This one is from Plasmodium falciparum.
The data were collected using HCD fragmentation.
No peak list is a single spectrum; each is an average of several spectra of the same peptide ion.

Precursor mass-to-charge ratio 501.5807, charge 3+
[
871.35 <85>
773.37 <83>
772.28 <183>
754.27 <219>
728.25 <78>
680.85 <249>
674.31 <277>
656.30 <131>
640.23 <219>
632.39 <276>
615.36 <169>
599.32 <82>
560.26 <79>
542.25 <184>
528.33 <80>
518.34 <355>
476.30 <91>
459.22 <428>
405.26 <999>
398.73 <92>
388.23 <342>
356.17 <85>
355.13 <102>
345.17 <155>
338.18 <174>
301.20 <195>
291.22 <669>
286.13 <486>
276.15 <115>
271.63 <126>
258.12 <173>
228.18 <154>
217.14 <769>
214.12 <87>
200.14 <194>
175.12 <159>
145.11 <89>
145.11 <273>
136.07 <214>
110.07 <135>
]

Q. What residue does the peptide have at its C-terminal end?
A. That is lysine (K).

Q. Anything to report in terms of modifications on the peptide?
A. Yes, it carries an iTRAQ 4-plex tag on the N-terminus, phosphorylation on S2 and an iTRAQ 4-plex tag on K10.

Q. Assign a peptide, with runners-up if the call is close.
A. (itraq4)-MS(ph)NTNVNINK(itraq4) [0.99]

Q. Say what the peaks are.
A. y1 = 291.22, y2 = 405.26, y3 = 518.34, y4 = 632.39, b1 = 276.15, b5 = 772.28, b6 = 871.35, y2-NH3 = 388.23, y4-NH3 = 615.36, b2-H3PO4 = 345.17, b3-H3PO4 = 459.22, b4-H3PO4 = 560.26, b4-H2O = 640.23, b5-H3PO4 = 674.31, b5-H2O = 754.27, b6-H3PO4 = 773.37, NV internal = 214.12, intact tag = 145.11

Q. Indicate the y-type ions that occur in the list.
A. y1, y2, y3 and y4.